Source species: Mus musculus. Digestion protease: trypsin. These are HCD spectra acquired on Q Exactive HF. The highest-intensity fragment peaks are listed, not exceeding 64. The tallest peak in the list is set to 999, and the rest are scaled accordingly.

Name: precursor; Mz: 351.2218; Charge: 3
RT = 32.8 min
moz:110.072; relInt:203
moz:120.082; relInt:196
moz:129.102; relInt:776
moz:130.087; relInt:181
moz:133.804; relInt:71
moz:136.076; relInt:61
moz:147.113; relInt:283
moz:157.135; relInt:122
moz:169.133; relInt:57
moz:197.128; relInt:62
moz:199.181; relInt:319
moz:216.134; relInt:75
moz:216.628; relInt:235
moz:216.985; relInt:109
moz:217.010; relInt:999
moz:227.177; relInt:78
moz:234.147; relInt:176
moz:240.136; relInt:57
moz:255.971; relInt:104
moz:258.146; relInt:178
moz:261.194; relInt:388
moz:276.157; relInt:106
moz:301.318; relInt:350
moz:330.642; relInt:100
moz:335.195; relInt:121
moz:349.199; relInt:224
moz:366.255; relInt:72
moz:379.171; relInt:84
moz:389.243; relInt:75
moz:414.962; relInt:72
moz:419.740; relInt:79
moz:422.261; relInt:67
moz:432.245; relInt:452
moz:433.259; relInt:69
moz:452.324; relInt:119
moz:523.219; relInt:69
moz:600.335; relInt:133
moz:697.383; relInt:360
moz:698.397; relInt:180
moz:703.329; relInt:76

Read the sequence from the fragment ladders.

The uncharged mass of the precursor at m/z 351.2218 (3+) is 1050.644 Da.

Starting from water plus a proton (19.018), the y series reads from the C-terminus:
y1 147.113: +128.095 = K
y2 234.147: +87.034 = S
y3 335.195: +101.048 = T
y4 432.245: +97.050 = P
y6 600.335: +168.090 = a gap that could be A + P
y7 697.383: +97.048 = P
Gap between the last y ion and the whole peptide (MH+): 354.27 = an open gap

The b ions, taken from the N-terminus, build up from a proton (1.007):
b2 227.177: +226.170 = tentatively L/I + L/I
b4 452.324: +225.147 = a gap that could be K + P

b 227.177 plus y 697.383 differs from the neutral mass plus two protons by 128.10 = K

Sequence with mass gaps: [gap 226.170]KP[gap 168.090]PTSK.

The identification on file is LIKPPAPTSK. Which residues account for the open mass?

- LI: calculated 226.168, observed 226.170
- PA: calculated 168.090, observed 168.090
Total: 1050.644 Da calculated, 1050.644 Da from the precursor.

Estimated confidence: 99%
Peak identities: 129.102 y1-H2O, 432.245 y4, 697.383 y7, 199.181 a2, 147.113 y1, 216.628 y4²⁺, 349.199 y7²⁺, 130.087 y1-NH3, 234.147 y2, 600.335 y6, 335.195 y3, 452.324 b4, 227.177 b2, 216.134 y2-H2O, 169.133 b3-H2O²⁺